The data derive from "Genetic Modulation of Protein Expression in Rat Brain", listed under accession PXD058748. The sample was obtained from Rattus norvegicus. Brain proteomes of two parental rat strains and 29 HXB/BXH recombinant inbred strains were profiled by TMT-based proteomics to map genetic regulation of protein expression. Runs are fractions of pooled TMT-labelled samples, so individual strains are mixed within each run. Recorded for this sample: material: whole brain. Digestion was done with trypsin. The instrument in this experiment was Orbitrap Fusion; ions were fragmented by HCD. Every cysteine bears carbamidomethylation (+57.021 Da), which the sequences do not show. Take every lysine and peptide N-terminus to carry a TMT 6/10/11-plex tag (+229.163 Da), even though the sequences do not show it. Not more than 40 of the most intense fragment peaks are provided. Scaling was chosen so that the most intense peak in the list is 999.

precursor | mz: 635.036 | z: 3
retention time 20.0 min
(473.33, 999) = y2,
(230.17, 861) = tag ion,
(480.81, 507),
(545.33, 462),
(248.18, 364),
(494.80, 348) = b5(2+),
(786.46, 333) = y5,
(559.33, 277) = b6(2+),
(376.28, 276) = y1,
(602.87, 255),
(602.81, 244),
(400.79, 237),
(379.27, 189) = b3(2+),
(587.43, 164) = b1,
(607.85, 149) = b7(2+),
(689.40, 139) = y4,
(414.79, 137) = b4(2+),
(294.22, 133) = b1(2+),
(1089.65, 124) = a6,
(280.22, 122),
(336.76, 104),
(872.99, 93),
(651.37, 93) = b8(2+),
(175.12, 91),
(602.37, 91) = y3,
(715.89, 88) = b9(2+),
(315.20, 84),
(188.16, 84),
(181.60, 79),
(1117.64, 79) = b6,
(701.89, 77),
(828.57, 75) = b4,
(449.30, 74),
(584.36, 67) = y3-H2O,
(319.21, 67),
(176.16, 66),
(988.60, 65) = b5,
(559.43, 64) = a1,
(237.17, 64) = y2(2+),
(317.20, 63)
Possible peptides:
1. KIGACEPSEPK: 0.99
PTMs: only the fixed ones | Molecular formula: C75[13C]12H146N17[15N]3O24S | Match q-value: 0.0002 | Protein: ATP-dependent RNA helicase DHX29 (Dhx29, D3ZHW0) | Position in protein: 1055-1065 | Measured neutral mass: 1902.086 Da | Stretches of unproven order: I2-G3